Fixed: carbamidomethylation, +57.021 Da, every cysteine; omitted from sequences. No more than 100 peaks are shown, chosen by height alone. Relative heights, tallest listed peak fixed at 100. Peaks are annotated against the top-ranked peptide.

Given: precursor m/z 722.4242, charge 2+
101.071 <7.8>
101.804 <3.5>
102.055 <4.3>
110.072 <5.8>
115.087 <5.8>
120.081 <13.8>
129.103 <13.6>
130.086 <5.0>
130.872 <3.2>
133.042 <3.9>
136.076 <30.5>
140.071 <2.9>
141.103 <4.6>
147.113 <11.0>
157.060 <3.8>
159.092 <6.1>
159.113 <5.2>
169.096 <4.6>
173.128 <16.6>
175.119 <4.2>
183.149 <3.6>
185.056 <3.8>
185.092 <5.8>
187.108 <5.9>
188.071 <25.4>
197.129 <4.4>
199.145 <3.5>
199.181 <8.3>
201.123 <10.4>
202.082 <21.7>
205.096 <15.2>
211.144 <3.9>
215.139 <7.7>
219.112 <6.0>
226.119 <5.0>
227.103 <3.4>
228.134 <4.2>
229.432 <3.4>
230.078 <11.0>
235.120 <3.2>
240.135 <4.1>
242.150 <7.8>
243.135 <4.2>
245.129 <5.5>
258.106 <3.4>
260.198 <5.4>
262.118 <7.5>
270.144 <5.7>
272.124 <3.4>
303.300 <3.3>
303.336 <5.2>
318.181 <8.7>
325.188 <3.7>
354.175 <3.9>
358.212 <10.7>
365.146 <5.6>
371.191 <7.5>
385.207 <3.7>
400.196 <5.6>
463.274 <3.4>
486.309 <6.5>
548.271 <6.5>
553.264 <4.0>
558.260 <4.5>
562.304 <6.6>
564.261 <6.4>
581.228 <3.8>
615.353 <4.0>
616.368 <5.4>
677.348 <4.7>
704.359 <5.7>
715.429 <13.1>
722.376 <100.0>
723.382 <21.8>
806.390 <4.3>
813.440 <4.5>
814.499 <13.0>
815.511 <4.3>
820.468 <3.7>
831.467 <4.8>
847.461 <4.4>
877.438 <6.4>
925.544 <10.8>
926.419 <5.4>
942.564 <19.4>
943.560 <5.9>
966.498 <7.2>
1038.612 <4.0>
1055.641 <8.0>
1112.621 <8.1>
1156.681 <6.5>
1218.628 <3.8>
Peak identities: y1 (147.113); y2 (260.198); y5 (616.368); y6 (715.429); y7 (814.499); y8 (942.564); y9 (1055.641); y10 (1156.681); b2 (187.108); y1-H2O (129.103); y1-NH3 (130.086); y8-NH3 (925.544); y8-NH3++ (463.274); y9-NH3 (1038.612); b2-H2O (169.096); b3-H2O (270.144); b4-H2O (371.191); a2 (159.113); Q immonium (101.071); E immonium (102.055); y8 M+1 (943.560)
Sequences that fit: {"VSTTLQVVNELLK": "secure, 99%"}
Modifications: none; Calculated mass: 1442.8344 Da; Precursor error: -0.4 ppm; Matched intensity: 22%; Precursor neutral mass: 1442.834 Da; Peptide ends: one end was not made by the enzyme; Residues the ladder does not order: V1-S2, N9-L11

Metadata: Proteins were proteolysed with trypsin. Fragmentation by HCD.